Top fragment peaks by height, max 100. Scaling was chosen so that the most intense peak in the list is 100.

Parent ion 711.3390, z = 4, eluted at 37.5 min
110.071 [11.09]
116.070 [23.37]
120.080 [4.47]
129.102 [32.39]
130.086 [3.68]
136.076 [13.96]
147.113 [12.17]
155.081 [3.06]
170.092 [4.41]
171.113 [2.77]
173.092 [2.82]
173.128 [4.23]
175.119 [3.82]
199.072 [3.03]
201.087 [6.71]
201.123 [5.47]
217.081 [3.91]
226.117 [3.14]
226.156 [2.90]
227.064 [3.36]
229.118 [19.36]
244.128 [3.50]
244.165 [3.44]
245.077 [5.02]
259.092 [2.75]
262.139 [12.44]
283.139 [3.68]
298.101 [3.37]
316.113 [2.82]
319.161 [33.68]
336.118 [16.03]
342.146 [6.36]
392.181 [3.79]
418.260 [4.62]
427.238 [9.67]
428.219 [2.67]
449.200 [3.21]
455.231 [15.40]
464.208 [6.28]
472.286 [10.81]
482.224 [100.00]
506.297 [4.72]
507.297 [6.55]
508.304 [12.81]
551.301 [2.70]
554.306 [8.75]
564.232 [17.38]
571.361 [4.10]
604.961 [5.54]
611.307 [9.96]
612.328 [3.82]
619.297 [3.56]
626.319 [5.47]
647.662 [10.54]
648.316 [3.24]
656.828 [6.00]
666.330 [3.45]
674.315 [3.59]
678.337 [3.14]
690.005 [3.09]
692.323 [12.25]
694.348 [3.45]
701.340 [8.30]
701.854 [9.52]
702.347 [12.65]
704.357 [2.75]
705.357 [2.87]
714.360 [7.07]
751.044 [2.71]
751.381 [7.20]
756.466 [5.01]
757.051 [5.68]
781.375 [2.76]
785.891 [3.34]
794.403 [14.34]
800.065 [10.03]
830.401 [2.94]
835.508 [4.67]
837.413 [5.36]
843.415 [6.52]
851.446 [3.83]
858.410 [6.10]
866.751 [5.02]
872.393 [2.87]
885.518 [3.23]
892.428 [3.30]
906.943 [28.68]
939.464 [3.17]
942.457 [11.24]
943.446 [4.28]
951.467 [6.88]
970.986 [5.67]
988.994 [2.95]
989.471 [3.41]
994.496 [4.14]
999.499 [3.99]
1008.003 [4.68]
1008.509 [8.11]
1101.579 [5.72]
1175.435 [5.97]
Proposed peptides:
* EDAEEQTVKPGPEEAMSEEGKVPLSR (near certain, 99%)
Mods: none | Error: -2.4 ppm | Intensity explained: 18% | Bonds covered: 15 of 25 | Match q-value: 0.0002 | Protein match: Microtubule-associated protein 1A (Map1a, Q9QYR6) | Position in protein: 1036-1061 | Precursor neutral mass: 2841.327 Da | Order not fixed by the main ion series: E1-D2, T7-V8, G11-P12, E13-M16, S17-E18, G20-K21, P23-S25
Fragment ions: 175.12 y1, 217.08 a2, 227.06 b2-H2O, 245.08 b2, 298.10 b3-H2O, 316.11 b3, 472.29 y4, 551.30 y10^2+, 571.36 y5, 604.96 y17^3+, 647.66 y18^3+, 714.36 y20^3+, 756.47 y7, 757.05 y21^3+, 781.38 y14^2+, 800.07 y22^3+, 858.41 y16^2+, 866.75 y24^3+, 885.52 y8, 906.94 y17^2+, 970.99 y18^2+, 1101.58 y10

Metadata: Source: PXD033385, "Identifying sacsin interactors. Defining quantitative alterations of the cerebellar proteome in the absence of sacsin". Species listed for the study: Homo sapiens and Mus musculus. Sample details: strain: C57BL/6; material: cerebellum; genotype: wild type; extract: whole tissue lysate (8 M urea); method: Orbitrap Exploris 480. The digest was prepared with trypsin. Precursor fragmentation: HCD.